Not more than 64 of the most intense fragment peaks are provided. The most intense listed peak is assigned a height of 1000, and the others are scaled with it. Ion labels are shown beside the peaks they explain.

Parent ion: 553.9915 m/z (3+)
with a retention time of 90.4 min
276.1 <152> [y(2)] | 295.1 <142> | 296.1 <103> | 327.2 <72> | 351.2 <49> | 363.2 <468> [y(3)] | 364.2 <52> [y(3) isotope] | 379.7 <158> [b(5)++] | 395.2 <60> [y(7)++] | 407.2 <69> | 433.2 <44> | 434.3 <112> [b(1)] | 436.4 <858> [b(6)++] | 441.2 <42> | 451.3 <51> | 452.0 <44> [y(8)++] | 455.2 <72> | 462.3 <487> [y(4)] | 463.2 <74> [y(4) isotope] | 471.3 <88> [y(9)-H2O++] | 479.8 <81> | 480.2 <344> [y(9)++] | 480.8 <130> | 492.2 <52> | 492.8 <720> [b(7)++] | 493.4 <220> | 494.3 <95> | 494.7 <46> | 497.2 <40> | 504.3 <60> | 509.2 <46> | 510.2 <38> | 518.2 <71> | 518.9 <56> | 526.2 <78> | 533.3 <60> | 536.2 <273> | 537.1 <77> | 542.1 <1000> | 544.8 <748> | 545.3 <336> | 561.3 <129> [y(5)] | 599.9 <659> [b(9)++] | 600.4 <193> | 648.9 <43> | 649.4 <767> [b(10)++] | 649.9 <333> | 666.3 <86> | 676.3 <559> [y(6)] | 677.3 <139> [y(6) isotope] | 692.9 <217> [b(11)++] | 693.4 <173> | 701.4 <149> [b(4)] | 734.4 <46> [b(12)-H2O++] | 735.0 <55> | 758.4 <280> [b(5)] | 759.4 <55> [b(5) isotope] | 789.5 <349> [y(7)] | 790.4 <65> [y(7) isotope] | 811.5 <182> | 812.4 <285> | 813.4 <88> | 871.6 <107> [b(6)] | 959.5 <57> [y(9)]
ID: [TMTpro]-EPGLGLLDVVSTR
ID confidence: 99%
Error: -0.1 ppm | Explained intensity: 56% | Bonds covered: 9 of 12 | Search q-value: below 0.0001 | Species: Streptomyces formicae | Observed mass: 1658.953 Da | Order not fixed by the main ion series: P2-L4, T12-R13

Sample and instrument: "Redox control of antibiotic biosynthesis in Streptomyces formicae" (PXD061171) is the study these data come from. Sampled organism(s): Streptomyces formicae. Sample conditions: material: whole-cell biomass; medium: SFM agar; time: 5 days growth. The protease here was trypsin. Fragment spectra were generated by CID and measured on Orbitrap Eclipse. Fragment m/z values are accurate only to about 0.5.